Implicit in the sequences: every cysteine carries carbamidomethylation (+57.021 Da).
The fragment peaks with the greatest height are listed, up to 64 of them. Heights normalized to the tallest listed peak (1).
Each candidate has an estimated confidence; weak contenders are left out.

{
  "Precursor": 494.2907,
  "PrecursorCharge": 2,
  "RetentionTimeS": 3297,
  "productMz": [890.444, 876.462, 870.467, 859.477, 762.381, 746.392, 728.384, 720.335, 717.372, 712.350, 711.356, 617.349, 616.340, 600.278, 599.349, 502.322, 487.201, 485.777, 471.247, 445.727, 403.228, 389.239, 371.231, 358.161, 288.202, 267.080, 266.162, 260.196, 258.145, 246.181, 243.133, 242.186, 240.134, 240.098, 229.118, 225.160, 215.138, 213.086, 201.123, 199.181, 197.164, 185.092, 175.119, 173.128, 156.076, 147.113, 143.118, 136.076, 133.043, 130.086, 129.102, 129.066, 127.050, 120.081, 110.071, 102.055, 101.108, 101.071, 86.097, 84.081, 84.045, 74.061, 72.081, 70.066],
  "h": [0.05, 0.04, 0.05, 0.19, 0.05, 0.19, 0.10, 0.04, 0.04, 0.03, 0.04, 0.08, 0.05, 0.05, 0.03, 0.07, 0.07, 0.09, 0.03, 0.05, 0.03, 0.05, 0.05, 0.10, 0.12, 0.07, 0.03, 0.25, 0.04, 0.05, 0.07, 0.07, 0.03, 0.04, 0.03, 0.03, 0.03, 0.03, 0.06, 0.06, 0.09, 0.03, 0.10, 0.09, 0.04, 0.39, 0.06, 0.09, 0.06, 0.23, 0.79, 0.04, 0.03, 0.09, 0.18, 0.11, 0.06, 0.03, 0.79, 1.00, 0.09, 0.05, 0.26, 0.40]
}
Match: KLEDLELK
Confidence in the match: firm, 98%
Modified residues: none
Elemental formula: C44H78N10O15
Calculated mass: 986.5648 Da
Precursor error: +2.1 ppm
Matched intensity: 64%
Backbone bonds with an ion: 7 of 7
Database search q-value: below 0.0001
Observed mass: 986.567 Da
Stretches of unproven order: none
Interpreted peaks: 147.113 y1; 260.196 y2; 389.239 y3; 502.322 y4; 617.349 y5; 746.392 y6; 859.477 y7; 242.186 b2; 371.231 b3; 728.384 b6; 129.102 y1-H2O; 130.086 y1-NH3; 225.160 b2-NH3; 711.356 b6-NH3; 101.108 a1; 485.777 precursor-NH3++; 358.161 internal LED; 471.247 internal LEDL; 487.201 internal EDLE; 84.045 imm E-H2O; 84.081 imm K-NH3; 86.097 imm L/I; 102.055 imm E

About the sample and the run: The sample analysed here came from Mus musculus. Experimental condition: material: whole brain; genotype: wild type (Grb2 fl/fl control). Proteins were cut into peptides with trypsin. Spectra from Q Exactive Plus, fragmentation method HCD.